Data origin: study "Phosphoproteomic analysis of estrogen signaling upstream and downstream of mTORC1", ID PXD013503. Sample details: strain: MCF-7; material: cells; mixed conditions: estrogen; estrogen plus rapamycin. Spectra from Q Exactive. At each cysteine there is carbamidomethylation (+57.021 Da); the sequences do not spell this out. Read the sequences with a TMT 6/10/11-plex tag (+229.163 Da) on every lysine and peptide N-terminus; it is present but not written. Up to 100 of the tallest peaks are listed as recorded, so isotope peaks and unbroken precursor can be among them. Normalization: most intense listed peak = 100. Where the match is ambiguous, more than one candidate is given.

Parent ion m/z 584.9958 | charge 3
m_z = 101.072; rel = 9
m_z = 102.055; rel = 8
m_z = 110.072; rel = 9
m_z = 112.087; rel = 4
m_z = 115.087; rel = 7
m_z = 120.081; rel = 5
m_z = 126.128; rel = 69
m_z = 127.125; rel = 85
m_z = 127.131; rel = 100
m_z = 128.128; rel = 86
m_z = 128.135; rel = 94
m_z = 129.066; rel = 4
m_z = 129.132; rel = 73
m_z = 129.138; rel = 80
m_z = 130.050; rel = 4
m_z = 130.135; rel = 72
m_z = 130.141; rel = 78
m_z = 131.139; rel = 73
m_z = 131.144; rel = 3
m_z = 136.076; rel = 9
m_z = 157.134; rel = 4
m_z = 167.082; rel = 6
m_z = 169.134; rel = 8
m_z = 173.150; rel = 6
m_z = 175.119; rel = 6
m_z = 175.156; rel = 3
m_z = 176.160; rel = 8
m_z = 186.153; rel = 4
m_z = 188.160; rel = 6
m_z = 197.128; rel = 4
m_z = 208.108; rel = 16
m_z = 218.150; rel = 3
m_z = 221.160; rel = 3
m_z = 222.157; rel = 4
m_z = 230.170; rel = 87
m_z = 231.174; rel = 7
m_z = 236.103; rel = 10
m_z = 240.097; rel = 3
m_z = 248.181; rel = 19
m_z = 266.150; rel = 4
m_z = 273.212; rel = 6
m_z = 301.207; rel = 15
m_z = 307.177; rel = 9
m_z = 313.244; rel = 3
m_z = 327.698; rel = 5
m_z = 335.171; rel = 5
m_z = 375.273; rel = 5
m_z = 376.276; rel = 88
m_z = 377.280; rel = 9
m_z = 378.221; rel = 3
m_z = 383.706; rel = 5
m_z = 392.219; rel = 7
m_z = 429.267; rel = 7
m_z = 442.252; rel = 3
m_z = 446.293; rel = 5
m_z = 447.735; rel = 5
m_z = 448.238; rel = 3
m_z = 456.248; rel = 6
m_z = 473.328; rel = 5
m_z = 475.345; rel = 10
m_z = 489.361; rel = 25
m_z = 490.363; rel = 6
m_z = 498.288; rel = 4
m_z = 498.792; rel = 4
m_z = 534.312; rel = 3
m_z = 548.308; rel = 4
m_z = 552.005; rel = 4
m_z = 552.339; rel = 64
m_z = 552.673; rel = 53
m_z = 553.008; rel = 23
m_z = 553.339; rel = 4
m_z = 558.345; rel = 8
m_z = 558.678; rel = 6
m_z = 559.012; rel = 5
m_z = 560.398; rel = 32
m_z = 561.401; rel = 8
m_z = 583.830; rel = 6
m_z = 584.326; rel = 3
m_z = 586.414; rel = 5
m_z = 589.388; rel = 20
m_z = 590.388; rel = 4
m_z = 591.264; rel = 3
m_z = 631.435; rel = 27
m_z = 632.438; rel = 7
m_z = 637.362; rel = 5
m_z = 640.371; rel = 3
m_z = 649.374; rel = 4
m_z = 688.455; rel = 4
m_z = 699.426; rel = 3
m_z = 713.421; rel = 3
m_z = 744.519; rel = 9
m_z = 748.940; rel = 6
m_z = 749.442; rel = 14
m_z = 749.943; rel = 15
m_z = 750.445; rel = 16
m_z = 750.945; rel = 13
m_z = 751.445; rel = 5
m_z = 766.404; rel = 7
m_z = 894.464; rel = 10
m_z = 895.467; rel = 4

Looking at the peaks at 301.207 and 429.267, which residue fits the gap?
For a gap of 128.060, the match is glutamine (Q), with residue mass 128.059.

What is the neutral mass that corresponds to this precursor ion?
It is 1751.966 Da, since (m/z − 1.00728) × 3 gives that value.

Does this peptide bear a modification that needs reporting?
Yes, modified as follows: phosphorylation on S3.

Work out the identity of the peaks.
376.276 is y1, 489.361 is y2, 560.398 is y3, 631.435 is y4, 744.519 is y5, 442.252 is y9+++, 301.207 is b1, 429.267 is b2, 498.288 is b3-H3PO4, 327.698 is b4-H3PO4++, 392.219 is b5-H3PO4++, 456.248 is b6-H3PO4++, 548.308 is b8-H3PO4++, 640.371 is b10-H3PO4++, 273.212 is a1, 552.339 is prec-H3PO4+++, 101.072 is immonium Q, 102.055 is immonium E, 112.087 is immonium R-NH3, 230.170 is cleaved tag, 126.128 is reporter, 127.125 is reporter, 127.131 is reporter, 128.128 is reporter, 128.135 is reporter, 129.132 is reporter, 129.138 is reporter, 130.135 is reporter, 130.141 is reporter, 131.139 is reporter, 131.144 is reporter, 231.174 is cleaved tag iso1, 377.280 is y1 iso1, 490.363 is y2 iso1, 552.673 is prec-H3PO4+++ iso1, 553.008 is prec-H3PO4+++ iso2, 553.339 is prec-H3PO4+++ iso3, 561.401 is y3 iso1, 632.438 is y4 iso1

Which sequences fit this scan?
AQS[Phospho]REQLAALK (prob. 99%)